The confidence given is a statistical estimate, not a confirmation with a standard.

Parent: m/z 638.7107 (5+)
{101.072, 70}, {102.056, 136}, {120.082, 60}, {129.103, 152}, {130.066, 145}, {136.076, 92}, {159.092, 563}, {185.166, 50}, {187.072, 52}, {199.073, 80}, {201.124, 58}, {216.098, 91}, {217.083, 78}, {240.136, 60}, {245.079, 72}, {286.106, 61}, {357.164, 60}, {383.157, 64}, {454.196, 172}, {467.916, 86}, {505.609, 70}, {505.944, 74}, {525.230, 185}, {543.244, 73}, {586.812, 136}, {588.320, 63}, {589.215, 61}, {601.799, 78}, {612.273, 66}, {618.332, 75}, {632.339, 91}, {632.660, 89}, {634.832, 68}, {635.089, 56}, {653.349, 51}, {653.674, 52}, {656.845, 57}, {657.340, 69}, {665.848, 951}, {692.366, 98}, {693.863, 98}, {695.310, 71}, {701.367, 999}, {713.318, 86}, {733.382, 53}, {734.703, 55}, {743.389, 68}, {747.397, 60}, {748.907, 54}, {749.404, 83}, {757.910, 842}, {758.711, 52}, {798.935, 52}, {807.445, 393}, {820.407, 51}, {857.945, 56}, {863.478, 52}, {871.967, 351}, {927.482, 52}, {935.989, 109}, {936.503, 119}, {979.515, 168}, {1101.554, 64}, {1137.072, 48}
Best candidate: ESSPAASTWADESQEVLAGTGERELGGNGRK
Match probability: 90%
Mods: none
Molecular formula: C131H209N41O52
Theoretical neutral mass: 3188.4970 Da
Precursor mass error: +6.3 ppm
Matched intensity: 81%
Bonds covered: 14 of 30
Precursor neutral mass: 3188.517 Da
Matched peaks:
Imm-Q 101.072
a1 102.056
y1-18 129.103
Imm-W 159.092
internal-AD 187.072
b2-18 199.073
internal-SQ 216.098
b2 217.083
internal-PAA 240.136
internal-DE 245.079
b3-18 286.106
b4-18 383.157
b5-18 454.196
y14^3 467.916
y15^3 505.609
y15^3 isotope 505.944
b6-18 525.230
b6 543.244
y11^2 586.812
y6 588.320
b7-18 612.273
y19^3 653.349
y13-18^2 656.845
y13-17^2 657.340
y13^2 665.848
y14-18^2 692.366
y14^2 701.367
b8-18 713.318
y21^3 734.703
y15-18^2 748.907
y15-17^2 749.404
y15^2 757.910
y16-17^2 798.935
y16^2 807.445
y23^3 820.407
y17^2 871.967
y18-17^2 927.482
y18^2 935.989
y19^2 979.515
y21^2 1101.554
y22^2 1137.072

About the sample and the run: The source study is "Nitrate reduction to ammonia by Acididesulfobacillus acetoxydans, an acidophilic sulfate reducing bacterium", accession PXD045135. This sample is of Acididesulfobacillus acetoxydans origin. Sample details: strain: DSM 29876; material: cells; medium: anoxic basal medium with glycerol and yeast extract; time: mid-exponential phase; treatment: sulfate as electron acceptor (20 mM sulfate). Digest: trypsin. Tandem mass spectra were obtained on Orbitrap Exploris 480 by means of HCD fragmentation.